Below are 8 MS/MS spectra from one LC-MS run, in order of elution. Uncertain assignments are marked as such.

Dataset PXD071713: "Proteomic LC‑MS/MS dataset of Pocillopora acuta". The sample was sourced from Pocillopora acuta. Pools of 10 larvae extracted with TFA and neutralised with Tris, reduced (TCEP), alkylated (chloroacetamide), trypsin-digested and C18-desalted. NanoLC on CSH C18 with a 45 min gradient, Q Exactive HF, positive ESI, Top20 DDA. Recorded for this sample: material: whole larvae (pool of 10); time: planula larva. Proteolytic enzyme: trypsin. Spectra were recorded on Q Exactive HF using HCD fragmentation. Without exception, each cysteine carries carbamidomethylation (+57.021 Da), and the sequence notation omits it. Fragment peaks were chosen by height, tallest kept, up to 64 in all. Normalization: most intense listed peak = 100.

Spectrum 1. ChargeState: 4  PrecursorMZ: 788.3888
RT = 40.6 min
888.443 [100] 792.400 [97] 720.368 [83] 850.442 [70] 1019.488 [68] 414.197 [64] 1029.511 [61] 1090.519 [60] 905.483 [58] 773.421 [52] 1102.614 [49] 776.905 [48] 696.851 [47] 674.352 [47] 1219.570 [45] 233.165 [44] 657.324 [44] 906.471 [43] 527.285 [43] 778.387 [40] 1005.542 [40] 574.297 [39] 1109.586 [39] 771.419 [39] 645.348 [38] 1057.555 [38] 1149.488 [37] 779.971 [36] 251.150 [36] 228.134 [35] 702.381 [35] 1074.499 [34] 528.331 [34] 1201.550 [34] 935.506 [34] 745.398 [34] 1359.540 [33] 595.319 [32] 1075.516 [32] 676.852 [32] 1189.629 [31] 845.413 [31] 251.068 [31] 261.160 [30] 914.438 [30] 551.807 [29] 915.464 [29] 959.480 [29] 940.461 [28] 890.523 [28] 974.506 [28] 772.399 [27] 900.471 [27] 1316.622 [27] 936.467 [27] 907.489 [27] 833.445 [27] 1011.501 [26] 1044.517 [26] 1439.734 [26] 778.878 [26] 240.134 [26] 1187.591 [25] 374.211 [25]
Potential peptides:
  LDSQNNQGYEWLFISYSPDFSKPQRK at M+3 | 0.85
  other | 0.15
Peak identities: y4 528.331, y9++ 551.807, y10++ 595.319, y11++ 676.852, y12++ 720.368, y13++ 776.905, y14++ 850.442, y7 890.523, y8 1005.542, y9 1102.614, b10 1149.488, y10 1189.629, y12 1439.734

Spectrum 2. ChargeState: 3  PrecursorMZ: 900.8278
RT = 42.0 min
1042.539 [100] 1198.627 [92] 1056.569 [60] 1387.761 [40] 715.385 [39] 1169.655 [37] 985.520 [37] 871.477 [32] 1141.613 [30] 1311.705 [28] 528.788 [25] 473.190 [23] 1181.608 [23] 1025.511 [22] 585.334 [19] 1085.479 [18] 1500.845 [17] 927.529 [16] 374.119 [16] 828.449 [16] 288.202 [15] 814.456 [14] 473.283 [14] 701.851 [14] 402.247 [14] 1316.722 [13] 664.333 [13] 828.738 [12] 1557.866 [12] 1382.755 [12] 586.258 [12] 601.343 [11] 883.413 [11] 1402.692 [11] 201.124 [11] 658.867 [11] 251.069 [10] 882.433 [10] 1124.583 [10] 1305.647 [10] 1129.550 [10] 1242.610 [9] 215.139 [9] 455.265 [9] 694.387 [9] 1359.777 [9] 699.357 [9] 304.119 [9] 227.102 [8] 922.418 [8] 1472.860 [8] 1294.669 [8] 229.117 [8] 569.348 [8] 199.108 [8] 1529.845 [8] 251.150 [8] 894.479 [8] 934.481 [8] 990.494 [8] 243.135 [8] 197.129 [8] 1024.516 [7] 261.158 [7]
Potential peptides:
  ARELVTGTVEIFAIGVGNGVNQANLR at M+2 | 0.99
Peak identities: int. VT 201.124, int. EL-CO 215.139, int. VE 229.117, int. EL 243.135, int. IF 261.158, y2 288.202, y3 402.247, b9-H2O++ 455.265, y4 473.283, b10++ 528.788, b5 569.348, b11++ 585.334, y5 601.343, b12++ 658.867, b13++ 694.387, y6 715.385, y7 814.456, y8 871.477, parent-NH3+++ 894.479, b9 927.529, y9 985.520, y10-NH3 1025.511, y10 1042.539, b10 1056.569, y11-NH3 1124.583, y11 1141.613, b11 1169.655, y12-NH3 1181.608, y12 1198.627, y13 1311.705, b12 1316.722, y14 1382.755, b13 1387.761, a14 1472.860, b14 1500.845, b15 1557.866

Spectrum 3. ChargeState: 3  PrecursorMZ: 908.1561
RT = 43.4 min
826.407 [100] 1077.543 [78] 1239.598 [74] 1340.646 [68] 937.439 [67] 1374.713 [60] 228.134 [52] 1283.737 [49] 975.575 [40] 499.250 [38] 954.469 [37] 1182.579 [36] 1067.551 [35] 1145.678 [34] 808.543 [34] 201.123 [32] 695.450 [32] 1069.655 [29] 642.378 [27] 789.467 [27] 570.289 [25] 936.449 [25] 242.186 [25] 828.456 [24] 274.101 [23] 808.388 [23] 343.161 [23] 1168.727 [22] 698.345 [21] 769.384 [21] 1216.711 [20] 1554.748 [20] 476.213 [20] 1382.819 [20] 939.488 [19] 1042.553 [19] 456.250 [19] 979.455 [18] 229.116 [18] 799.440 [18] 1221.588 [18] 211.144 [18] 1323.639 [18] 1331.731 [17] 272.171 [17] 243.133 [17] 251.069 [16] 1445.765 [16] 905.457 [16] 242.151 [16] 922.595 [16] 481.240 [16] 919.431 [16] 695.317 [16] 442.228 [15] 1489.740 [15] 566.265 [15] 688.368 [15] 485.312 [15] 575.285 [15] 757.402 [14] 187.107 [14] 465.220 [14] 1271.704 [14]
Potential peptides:
  IKVGSPLIGGFVDVTGDLQGAQAHTEL | 0.75
  other | 0.25
Peak identities: int. VT 201.123, int. PL 211.144, int. IGG 228.134, int. LQ 242.151, b2 242.186, y2-H2O 243.133, y4-H2O 481.240, b5 485.312, y4 499.250, y5 570.289, b13++ 642.378, b7 695.450, y6 698.345, y7 769.384, y8-H2O 808.388, b8 808.543, y8 826.407, b17++ 828.456, y9-H2O 936.449, y9-NH3 937.439, y9 954.469, y10 1067.551, b11 1069.655, b12 1168.727, y11 1182.579, y12-H2O 1221.588, y12 1239.598, b13 1283.737, y13-NH3 1323.639, y13 1340.646, b14 1382.819, y15 1554.748

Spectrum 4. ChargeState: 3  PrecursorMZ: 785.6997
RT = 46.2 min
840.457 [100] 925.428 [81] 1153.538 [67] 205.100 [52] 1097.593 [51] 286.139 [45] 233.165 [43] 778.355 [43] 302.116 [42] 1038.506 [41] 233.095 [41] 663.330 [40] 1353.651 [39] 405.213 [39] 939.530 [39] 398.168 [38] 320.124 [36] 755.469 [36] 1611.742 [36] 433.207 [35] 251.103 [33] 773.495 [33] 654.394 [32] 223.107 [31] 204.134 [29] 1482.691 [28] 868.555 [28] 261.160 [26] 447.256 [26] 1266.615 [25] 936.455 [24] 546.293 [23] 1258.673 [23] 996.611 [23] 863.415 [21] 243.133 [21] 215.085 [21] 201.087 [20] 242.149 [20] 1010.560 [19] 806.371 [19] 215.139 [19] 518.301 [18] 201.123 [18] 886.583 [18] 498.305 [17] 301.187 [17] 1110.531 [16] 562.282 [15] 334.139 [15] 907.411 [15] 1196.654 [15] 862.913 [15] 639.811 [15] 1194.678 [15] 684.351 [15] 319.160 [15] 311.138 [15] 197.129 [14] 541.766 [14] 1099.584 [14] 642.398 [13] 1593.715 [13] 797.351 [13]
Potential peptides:
  MTSYFIEESLDIFDTDKDGK at M+1 | 0.99
Peak identities: int. SL 201.123, y2 204.134, a2 205.100, b2-H2O 215.085, int. IE-CO 215.139, int. SY-CO 223.107, b2 233.095, int. FI-CO 233.165, int. IE 243.133, int. SY 251.103, int. FI 261.160, b3-H2O 302.116, int. YF 311.138, y3 319.160, b3 320.124, int. SYF 398.168, y4 447.256, y5 562.282, y6 663.330, y7 778.355, y14++ 806.371, y15++ 862.913, y15++ isotope 863.415, y8-H2O 907.411, y8 925.428, y16++ 936.455, y9 1038.506, y10 1153.538, y11 1266.615, y12 1353.651, y13 1482.691, y14-H2O 1593.715, y14 1611.742

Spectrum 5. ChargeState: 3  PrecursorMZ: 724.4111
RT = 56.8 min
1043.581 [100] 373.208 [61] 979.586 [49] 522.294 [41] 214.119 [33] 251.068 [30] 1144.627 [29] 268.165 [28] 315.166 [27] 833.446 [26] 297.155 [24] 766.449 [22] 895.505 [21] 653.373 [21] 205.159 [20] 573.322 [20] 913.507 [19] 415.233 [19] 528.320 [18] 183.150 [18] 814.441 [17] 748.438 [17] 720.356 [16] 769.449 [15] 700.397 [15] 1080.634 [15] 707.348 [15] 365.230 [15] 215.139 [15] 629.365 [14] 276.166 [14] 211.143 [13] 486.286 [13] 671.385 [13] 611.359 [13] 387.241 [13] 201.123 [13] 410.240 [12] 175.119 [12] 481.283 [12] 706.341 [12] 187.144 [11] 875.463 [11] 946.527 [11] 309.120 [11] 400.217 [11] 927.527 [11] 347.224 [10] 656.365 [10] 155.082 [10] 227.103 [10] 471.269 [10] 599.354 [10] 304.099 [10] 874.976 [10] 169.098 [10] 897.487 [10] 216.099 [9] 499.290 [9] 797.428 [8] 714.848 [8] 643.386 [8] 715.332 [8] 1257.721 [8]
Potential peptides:
  VNTIAPGLFLTPLLM(ox)SLPEK at M+1 | 0.99
Peak identities: int. PG 155.082, int. AP 169.098, int. PL-CO 183.150, int. TI-CO 187.144, int. SL 201.123, int. PL 211.143, b2 214.119, int. TI 215.139, int. NT 216.099, int. PE 227.103, int. PGL 268.165, b3-H2O 297.155, b3 315.166, y3 373.208, int. NTIA 400.217, b4-H2O 410.240, int. PGLF 415.233, b5-H2O 481.283, y4 486.286, b5 499.290, y9++ 522.294, int. PGLFL 528.320, y5 573.322, y11++ 629.365, b7 653.373, y6-CH4SO 656.365, int. PLLM(ox)SL 671.385, y6 720.356, b8-H2O 748.438, b8 766.449, y7-CH4SO 769.449, y7 833.446, b9-H2O 895.505, b9 913.507, y8 946.527, y9-CH4SO 979.586, y9 1043.581, y10-CH4SO 1080.634, y10 1144.627, y11 1257.721

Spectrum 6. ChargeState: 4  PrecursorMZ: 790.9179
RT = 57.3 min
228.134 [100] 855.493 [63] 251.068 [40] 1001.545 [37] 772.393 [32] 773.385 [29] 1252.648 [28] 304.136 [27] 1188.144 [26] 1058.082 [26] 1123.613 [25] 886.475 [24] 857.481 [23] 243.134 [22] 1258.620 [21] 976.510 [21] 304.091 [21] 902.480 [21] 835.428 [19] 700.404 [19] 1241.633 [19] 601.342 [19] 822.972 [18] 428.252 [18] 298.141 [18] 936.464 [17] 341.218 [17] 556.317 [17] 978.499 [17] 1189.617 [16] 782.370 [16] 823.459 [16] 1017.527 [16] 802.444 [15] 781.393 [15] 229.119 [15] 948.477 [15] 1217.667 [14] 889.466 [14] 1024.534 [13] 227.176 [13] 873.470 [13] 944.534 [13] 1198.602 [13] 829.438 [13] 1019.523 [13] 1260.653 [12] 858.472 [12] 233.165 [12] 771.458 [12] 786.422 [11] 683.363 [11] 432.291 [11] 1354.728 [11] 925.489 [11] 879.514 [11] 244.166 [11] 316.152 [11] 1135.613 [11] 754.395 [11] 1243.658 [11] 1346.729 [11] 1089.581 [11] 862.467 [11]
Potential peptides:
  INLDSLEEMLDELGKLEFSKPQAEALVK at M+1 | 0.90
Peak identities: b2 228.134, int. LDS-H2O 298.141, int. LDS 316.152, b3 341.218, y8++ 428.252, parent-NH3++++ 786.422, y15++ 822.972, y22+++ 835.428, y8 855.493, y16++ 879.514, y18++ 1001.545, y19++ 1058.082, y20++ 1123.613, y21++ 1188.144, y11 1217.667, y22-H2O++ 1243.658, y22++ 1252.648, y12 1346.729

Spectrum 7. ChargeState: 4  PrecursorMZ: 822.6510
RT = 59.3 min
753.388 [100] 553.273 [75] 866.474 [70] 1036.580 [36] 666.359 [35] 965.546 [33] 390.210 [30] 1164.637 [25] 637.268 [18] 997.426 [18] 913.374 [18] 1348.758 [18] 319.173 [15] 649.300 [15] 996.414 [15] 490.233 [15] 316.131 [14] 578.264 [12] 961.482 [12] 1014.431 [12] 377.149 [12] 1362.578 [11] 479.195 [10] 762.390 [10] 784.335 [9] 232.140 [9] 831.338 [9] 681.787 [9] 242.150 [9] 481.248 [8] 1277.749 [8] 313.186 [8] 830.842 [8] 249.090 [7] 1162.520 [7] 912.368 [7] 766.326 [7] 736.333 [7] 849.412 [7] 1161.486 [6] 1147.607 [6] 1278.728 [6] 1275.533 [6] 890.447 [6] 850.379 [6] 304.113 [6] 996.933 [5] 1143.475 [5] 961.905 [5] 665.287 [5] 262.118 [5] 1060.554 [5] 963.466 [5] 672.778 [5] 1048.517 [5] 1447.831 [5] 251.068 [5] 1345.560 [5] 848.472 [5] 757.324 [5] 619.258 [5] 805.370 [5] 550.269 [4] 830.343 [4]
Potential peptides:
  M(diox)TQIMFETFNSPAM(ox)YVAIQAVLSLYASGR | 0.60
  MTQIM(diox)FETFNSPAM(ox)YVAIQAVLSLYASGR | 0.20
  other | 0.20
The site of the modification is ambiguous.
Peak identities, taking the likeliest candidate: y2 232.140, int. QI 242.150, int. FN 262.118, int. AIQ 313.186, int. PAM(ox) 316.131, y3 319.173, y4 390.210, int. PAM(ox)Y 479.195, y5 553.273, int. PAM(ox)YV 578.264, b5-H2O 619.258, b5 637.268, int. PAM(ox)YVA 649.300, y6 666.359, y7 753.388, b6-H2O 766.326, b6 784.335, y8-H2O 848.472, y8 866.474, b7 913.374, y9 965.546, b8-H2O 996.414, b8-H2O isotope 997.426, b8 1014.431, y10 1036.580, b9-H2O 1143.475, y11-NH3 1147.607, b9 1161.486, y11 1164.637, b10 1275.533, b11-NH3 1345.560, y13 1348.758, b11 1362.578, y14 1447.831

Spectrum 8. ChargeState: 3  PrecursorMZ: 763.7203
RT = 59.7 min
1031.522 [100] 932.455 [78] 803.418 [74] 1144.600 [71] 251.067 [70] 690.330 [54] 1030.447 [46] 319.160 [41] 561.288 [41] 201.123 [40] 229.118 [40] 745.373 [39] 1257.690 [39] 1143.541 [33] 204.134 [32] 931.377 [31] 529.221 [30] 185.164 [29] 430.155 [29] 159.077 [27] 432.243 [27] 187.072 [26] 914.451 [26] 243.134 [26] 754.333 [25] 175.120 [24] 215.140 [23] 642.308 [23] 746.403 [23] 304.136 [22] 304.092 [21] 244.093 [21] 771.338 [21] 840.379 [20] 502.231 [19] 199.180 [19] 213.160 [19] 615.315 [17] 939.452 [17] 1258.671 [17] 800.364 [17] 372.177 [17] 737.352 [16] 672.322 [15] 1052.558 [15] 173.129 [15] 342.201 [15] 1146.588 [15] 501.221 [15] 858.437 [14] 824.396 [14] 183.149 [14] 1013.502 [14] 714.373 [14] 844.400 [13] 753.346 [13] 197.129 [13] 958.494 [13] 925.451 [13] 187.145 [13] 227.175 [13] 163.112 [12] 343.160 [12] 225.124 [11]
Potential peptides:
  DAGGEVLECVLIVELEELDGK at M+2 | 0.99
Peak identities: a2 159.077, int. VL-CO 185.164, b2 187.072, int. LI-CO 199.180, int. EV-CO 201.123, y2 204.134, int. VL 213.160, int. LE-CO 215.140, int. LE-H2O 225.124, int. LI 227.175, int. EV 229.118, int. LE 243.134, b3 244.093, y3 319.160, int. EVL 342.201, int. GGEV 343.160, int. ELE 372.177, b5 430.155, y4 432.243, int. ELEE 501.221, int. VLEC 502.231, b6 529.221, y5 561.288, b7 642.308, y6-H2O 672.322, y6 690.330, b8-H2O 753.346, b8 771.338, y7 803.418, y8-H2O 914.451, b9 931.377, y8 932.455, y9-H2O 1013.502, b10 1030.447, y9 1031.522, b11 1143.541, y10 1144.600, y11 1257.690